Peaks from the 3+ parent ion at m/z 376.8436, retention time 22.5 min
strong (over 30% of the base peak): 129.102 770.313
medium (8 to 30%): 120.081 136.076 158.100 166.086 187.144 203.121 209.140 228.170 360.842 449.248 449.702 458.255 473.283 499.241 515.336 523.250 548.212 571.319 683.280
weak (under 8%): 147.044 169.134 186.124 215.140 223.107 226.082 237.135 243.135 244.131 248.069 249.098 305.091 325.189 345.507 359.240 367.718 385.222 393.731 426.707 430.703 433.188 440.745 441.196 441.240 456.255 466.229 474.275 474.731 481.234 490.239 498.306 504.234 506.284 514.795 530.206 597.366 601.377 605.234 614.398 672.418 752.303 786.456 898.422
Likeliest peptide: MVKSC(+57.02)GKDGF
P(correct): 99%
Not ruled out: none found
PTMs: carbamidomethylation on C5
Elemental formula: C47H77N13O15S2
Calculated mass: 1127.5104 Da
Precursor error: -1.2 ppm
Share of listed intensity explained: 30%
Bond coverage: 8 of 9
Protein match: Large ribosomal subunit protein uL16 (RPL10, P27635)
Location: 76-85
Residues the ladder does not order: K7-D8
Fragment ions:
| m/z | ion |
|---|---|
| 120.081 | immonium F |
| 166.086 | y1 |
| 203.121 | a2 |
| 223.107 | y2 |
| 305.091 | internal SC(+57.02)G |
| 433.188 | internal KSC(+57.02)G |
| 441.196 | y8-NH3^2 |
| 449.702 | y8^2 |
| 466.229 | y4 |
| 490.239 | y9-H2O^2 |
| 499.241 | y9^2 |
| 523.250 | y5 |
| 683.280 | y6 |
| 752.303 | y7-H2O |
| 770.313 | y7 |

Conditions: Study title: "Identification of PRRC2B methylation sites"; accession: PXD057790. The sample derives from Homo sapiens. The study asks whether arginines in the RG-rich regions of the human RNA-binding protein PRRC2B are methylated. HA-tagged PRRC2B was immunoprecipitated from transfected HEK 293T cells, digested with chymotrypsin and analysed by LC-MS/MS to map methylated arginines. Digestion enzyme: chymotrypsin. Instrument: Q Exactive (fragmentation by HCD).